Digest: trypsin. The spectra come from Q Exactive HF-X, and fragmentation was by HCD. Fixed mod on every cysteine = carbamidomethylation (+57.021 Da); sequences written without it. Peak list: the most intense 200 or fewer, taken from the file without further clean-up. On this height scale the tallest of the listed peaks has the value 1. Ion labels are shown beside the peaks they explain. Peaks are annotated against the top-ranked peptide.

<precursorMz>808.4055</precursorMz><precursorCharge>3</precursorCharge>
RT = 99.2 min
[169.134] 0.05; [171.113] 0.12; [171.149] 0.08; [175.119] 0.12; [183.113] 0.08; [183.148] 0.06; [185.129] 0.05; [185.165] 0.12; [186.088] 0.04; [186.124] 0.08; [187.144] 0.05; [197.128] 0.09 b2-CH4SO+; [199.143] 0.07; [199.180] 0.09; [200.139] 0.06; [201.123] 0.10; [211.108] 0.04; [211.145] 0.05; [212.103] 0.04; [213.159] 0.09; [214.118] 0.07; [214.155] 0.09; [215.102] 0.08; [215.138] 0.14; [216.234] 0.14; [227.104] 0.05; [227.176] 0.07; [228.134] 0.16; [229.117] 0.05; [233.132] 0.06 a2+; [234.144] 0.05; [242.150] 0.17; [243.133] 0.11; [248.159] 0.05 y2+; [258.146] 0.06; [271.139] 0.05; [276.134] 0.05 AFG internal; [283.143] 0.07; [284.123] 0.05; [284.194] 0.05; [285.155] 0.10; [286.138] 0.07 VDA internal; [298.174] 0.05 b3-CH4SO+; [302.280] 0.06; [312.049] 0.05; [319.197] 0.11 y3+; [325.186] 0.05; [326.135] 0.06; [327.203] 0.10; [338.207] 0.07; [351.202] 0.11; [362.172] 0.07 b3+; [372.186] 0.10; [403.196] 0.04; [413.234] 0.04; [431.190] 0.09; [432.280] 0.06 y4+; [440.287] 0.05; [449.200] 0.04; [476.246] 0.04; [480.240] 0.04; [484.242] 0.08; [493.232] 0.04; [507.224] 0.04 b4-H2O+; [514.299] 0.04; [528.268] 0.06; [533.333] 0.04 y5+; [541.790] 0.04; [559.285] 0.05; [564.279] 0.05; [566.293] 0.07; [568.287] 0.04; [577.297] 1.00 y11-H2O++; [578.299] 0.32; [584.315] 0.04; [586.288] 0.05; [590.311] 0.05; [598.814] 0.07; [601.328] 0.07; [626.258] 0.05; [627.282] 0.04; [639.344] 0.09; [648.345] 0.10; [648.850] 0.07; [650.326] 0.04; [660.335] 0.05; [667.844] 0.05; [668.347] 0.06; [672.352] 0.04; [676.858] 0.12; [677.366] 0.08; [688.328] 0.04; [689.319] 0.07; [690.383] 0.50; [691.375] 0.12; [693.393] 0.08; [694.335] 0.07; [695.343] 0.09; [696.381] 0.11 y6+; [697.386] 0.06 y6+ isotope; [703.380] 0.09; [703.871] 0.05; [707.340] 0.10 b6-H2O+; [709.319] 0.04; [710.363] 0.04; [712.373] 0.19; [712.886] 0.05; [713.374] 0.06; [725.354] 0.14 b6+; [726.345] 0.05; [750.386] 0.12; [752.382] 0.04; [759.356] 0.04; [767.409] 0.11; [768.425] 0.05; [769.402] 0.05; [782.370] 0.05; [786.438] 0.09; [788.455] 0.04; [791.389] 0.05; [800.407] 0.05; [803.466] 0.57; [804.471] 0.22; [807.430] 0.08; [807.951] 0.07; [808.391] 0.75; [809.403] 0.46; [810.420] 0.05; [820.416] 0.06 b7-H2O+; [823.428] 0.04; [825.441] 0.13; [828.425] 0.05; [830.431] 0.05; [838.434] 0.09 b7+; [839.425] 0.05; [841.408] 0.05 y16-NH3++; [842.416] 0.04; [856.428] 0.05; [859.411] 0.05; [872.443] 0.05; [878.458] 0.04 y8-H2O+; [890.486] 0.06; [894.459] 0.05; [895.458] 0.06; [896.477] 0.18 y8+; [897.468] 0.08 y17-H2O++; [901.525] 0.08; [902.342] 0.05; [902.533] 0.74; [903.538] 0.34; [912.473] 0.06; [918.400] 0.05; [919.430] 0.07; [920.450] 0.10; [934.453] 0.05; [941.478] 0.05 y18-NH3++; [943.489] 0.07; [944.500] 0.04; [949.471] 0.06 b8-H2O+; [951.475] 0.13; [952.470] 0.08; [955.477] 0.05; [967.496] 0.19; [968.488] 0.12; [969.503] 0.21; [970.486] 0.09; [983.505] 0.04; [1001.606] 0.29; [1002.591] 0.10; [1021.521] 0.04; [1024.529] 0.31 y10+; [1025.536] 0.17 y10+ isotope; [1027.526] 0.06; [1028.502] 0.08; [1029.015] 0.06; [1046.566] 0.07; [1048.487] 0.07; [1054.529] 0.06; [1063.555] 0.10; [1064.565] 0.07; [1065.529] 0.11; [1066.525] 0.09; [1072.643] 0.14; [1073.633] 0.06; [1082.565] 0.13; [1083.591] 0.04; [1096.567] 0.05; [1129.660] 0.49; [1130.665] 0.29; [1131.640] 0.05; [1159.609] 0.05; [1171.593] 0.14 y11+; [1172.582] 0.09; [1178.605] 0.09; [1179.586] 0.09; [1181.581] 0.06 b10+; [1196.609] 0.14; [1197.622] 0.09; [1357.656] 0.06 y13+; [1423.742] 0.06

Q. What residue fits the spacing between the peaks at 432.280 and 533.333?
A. The step is 101.053; threonine (T) has residue mass 101.048 and matches it.

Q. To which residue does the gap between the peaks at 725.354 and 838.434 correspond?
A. Here the gap is 113.080, a match for leucine or isoleucine (L/I) with its residue mass of 113.084.

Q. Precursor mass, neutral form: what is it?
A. 2422.195 Da = 3 × (m/z − 1.00728).

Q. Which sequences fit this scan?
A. {"M(+15.99)ITYSLLEVDAFGAEAYTIATK": "98%"}

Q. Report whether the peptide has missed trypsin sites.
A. No missed sites.

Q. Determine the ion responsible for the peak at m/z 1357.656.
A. m/z 1357.656 corresponds to y13+, i.e. the last 13 residues (DAFGAEAYTIATK), charge 1+.